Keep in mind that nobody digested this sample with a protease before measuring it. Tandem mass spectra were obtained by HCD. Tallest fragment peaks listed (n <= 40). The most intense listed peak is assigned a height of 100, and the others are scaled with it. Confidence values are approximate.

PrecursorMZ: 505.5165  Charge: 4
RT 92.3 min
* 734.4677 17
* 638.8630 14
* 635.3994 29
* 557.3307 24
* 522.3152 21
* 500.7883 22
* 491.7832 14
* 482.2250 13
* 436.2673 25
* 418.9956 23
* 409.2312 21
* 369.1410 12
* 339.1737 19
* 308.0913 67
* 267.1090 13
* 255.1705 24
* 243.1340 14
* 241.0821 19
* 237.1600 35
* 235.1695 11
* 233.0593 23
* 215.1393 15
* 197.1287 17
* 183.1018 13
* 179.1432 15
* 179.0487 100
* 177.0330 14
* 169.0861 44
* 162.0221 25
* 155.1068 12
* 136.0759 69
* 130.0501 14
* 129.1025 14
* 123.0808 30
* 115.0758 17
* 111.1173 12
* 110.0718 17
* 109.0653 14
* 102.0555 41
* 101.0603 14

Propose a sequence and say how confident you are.
- QEELENYIEHVLLHRP (prob. 0.99)

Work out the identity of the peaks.
imm(E) (102.06); imm(H) (110.07); imm(Y) (136.08); b_2-NH3 (241.08); b_3-H2O (369.14); y_3 (409.23); y_7²⁺ (436.27); b_4-H2O (482.23); y_8-H2O²⁺ (491.78); y_8²⁺ (500.79); y_4 (522.32); y_9²⁺ (557.33); y_5 (635.40); y_10²⁺ (638.86); y_6 (734.47)